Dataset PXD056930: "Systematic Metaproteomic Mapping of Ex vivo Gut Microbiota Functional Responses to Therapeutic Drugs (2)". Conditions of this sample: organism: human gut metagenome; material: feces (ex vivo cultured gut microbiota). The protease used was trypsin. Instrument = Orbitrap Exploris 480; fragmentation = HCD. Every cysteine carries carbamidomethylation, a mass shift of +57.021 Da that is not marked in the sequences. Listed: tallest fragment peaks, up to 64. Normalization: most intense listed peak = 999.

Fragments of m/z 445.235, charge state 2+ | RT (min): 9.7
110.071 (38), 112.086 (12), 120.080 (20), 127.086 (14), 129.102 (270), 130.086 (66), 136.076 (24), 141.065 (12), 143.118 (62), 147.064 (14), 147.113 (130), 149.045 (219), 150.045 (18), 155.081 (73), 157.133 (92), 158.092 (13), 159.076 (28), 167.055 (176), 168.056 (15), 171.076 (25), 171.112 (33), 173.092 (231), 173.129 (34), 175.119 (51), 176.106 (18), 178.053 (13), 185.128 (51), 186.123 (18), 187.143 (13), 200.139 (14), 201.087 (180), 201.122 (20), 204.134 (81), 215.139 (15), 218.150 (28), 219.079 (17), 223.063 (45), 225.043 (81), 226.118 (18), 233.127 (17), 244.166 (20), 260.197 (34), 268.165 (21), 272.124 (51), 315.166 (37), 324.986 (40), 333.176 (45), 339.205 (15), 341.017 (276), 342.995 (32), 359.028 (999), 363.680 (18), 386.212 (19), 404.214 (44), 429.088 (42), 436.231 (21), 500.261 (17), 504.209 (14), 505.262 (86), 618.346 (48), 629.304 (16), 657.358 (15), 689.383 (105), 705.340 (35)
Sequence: AEALTAEGK - near certain
Formula: C37H64N10O15 | Monoisotopic mass: 888.4553 Da | Share of listed intensity explained: 32% | Measured neutral mass: 888.455 Da | Stretches of unproven order: A1-E2
Assigned peaks:
147.113  y1
204.134  y2
333.176  y3
404.214  y4
505.262  y5
618.346  y6
689.383  y7
201.087  b2
272.124  b3
129.102  y1-18
130.086  y1-17
186.123  y2-18
315.166  y3-18
173.092  a2
436.231  prec-18^2+